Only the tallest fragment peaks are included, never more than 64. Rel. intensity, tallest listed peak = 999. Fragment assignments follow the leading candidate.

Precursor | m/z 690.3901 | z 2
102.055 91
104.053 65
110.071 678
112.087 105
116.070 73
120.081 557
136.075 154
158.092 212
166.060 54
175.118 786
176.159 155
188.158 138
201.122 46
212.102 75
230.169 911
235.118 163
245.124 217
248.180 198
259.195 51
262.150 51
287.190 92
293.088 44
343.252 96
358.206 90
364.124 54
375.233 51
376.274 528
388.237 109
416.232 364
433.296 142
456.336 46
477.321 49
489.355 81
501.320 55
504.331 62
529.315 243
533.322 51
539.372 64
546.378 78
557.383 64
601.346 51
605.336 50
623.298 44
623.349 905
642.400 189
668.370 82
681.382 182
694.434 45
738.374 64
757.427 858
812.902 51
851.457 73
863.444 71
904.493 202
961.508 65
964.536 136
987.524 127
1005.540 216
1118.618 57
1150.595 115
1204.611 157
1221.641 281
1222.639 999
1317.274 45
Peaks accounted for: 175.12: y1, 262.15: y2, 375.23: y3, 623.35: y5, 738.37: y6, 851.46: y7, 964.54: y8, 287.19: b1, 416.23: b2, 529.32: b3, 642.40: b4, 757.43: b5, 904.49: b6, 1005.54: b7, 1118.62: b8, 158.09: y1-NH3, 245.12: y2-NH3, 358.21: y3-NH3, 605.34: y5-H2O, 987.52: b7-H2O, 259.20: a1, 388.24: a2, 501.32: a3, 681.38: prec-H2O^2+, 201.12: LS internal, 102.06: Imm-E, 112.09: Imm-R-NH3, 120.08: Imm-F, 230.17: cleaved tag
Interpretation: [+229.1629]-GEILDFTLSR
Reliability: near certain
Runners-up: none found
Modified residues: a TMT 6/10/11-plex tag on the N-terminus
Monoisotopic mass: 1378.7659 Da
Mass error: -0.2 ppm
Matched intensity: 58%
Bond coverage: 9 of 9
Order not shown by the fragments: none

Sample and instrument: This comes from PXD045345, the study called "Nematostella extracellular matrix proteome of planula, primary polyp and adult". The analysed material came from Nematostella vectensis. Sample conditions: material: decellularized mesoglea (extracellular matrix). The digest was prepared with trypsin. Measurements were performed with Q Exactive as the instrument.